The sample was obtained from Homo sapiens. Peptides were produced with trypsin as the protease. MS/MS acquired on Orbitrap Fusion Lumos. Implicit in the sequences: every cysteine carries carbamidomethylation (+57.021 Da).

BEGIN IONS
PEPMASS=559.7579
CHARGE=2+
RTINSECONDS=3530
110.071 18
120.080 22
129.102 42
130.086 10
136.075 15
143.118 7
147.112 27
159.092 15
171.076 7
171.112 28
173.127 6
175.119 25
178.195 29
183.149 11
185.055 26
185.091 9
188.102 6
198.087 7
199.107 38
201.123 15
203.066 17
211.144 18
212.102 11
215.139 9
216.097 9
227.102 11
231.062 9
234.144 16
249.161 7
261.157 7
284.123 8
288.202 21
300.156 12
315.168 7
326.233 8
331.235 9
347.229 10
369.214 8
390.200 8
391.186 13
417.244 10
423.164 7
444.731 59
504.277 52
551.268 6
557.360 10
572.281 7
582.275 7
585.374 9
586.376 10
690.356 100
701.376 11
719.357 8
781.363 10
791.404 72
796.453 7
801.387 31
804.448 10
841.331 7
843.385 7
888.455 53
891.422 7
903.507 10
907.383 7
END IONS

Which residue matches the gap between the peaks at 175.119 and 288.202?
The peaks are 113.083 apart, matching leucine or isoleucine (L/I) with residue mass 113.084.

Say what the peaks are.
y5 690.356 | y6 791.404 | y7++ 444.731 | y7 888.455 | y4 504.277 | y1 175.119 | y2 288.202 | a2 203.066 | immonium W 159.092 | y3 417.244 | b2 231.062

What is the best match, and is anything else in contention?
DDPTWSELR 0.99